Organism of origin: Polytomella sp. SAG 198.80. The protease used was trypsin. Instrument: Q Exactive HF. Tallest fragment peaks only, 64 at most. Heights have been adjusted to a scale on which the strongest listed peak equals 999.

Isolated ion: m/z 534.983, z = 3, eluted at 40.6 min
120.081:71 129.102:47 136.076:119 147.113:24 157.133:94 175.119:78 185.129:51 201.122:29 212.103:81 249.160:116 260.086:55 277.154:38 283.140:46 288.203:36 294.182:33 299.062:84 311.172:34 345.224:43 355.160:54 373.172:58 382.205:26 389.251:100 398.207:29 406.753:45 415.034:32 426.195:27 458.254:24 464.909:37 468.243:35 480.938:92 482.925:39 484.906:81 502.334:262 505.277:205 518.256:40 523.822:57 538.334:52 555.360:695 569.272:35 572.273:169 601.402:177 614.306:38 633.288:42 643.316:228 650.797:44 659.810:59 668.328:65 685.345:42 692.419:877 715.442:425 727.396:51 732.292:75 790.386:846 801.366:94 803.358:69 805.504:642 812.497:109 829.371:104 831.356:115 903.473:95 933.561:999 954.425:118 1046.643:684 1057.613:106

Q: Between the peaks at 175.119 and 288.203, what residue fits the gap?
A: The observed gap, 113.084, agrees with the residue mass of leucine or isoleucine (L/I), 113.084.

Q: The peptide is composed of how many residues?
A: 15 residues long.

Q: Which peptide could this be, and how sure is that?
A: LADGSLLQIHPLGLR
Certainty: 0.99

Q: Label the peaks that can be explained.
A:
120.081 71 n/a
129.102 47 n/a
136.076 119 n/a
147.113 24 n/a
157.133 94 a2
175.119 78 y1
185.129 51 b2
201.122 29 int. SL
212.103 81 n/a
249.160 116 n/a
260.086 55 int. DGS
277.154 38 n/a
283.140 46 n/a
288.203 36 y2
294.182 33 n/a
299.062 84 n/a
311.172 34 n/a
345.224 43 y3
355.160 54 n/a
373.172 58 int. DGSL
382.205 26 n/a
389.251 100 n/a
398.207 29 n/a
406.753 45 n/a
415.034 32 n/a
426.195 27 b5-18
458.254 24 n/a
464.909 37 n/a
468.243 35 n/a
480.938 92 n/a
482.925 39 n/a
484.906 81 n/a
502.334 262 n/a
505.277 205 n/a
518.256 40 n/a
523.822 57 y9^2
538.334 52 y5-17
555.360 695 y5
569.272 35 n/a
572.273 169 n/a
601.402 177 n/a
614.306 38 n/a
633.288 42 n/a
643.316 228 n/a
650.797 44 n/a
659.810 59 n/a
668.328 65 n/a
685.345 42 n/a
692.419 877 y6
715.442 425 n/a
727.396 51 n/a
732.292 75 n/a
790.386 846 n/a
801.366 94 n/a
803.358 69 n/a
805.504 642 y7
812.497 109 n/a
829.371 104 n/a
831.356 115 n/a
903.473 95 n/a
933.561 999 y8
954.425 118 n/a
1046.643 684 y9
1057.613 106 n/a

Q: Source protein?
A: Cleavage/polyadenylation specificity factor A subunit N-terminal domain-containing protein (PPAR00522_LOCUS17972, A0A7S0YNR1, Polytomella parva), residues 520 to 534.

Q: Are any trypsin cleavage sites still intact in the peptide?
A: Missed sites: 0.

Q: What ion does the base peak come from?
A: Peak at m/z 933.561, assigned y8: the last 8 residues (QIHPLGLR), charge 1+.

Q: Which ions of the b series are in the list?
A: b2.